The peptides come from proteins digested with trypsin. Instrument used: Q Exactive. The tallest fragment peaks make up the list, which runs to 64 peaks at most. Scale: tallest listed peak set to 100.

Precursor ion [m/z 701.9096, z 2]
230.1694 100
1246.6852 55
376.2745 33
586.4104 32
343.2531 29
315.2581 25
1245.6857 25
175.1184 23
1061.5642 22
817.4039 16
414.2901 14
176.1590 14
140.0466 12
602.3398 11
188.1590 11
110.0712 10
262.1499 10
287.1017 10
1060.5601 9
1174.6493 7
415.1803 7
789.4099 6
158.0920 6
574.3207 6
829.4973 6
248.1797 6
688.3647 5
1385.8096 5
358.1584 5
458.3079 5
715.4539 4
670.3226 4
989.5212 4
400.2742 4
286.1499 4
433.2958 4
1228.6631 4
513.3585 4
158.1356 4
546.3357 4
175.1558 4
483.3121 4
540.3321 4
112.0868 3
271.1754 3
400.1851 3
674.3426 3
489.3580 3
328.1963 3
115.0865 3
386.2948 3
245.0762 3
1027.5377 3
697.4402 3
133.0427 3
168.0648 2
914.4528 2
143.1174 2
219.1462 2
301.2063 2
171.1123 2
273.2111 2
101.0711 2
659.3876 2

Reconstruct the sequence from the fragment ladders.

Precursor (2+) at m/z 701.9096: neutral mass 1401.805 Da.

In the y series, reading runs from the C-terminus and begins at water plus a proton (19.018):
y1 376.2745: +357.2567 = K(+229.16)
y2 489.3580: +113.0835 = L/I
y3 586.4104: +97.0524 = P
y4 715.4539: +129.0435 = E
y5 829.4973: +114.0434 = N
y6 989.5212: +160.0239 = C(+57.02)
y7 1060.5601: +71.0389 = A
Remainder from the last y ion to MH+: 342.25 = L/I with the terminal +229.16

b ladder (N-terminus first), start = proton (1.007):
b1 343.2531: +342.2458 = L/I with the terminal +229.16
b2 414.2901: +71.0370 = A
b3 574.3207: +160.0306 = C(+57.02)
b4 688.3647: +114.0440 = N
b5 817.4039: +129.0392 = E
b6 914.4528: +97.0489 = P
b7 1027.5377: +113.0849 = L/I
From: last b ion; to: whole peptide (MH+ - H2O); difference: 357.26 = K(+229.16)

The match is the peptide (tmt)-IAC(cam)NEPIK(tmt). Its calculated mass is 1401.806 Da. Note that the steps do not separate L from I.

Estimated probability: 0.99
Labelled peaks: 230.1694: cleaved tag; 376.2745: y1; 586.4104: y3; 343.2531: b1; 315.2581: a1; 817.4039: b5; 414.2901: b2; 1060.5601: y7; 789.4099: a5; 574.3207: b3; 829.4973: y5; 688.3647: b4; 715.4539: y4; 989.5212: y6; 489.3580: y2; 386.2948: a2; 1027.5377: b7; 697.4402: y4-H2O; 133.0427: immonium C(cam); 914.4528: b6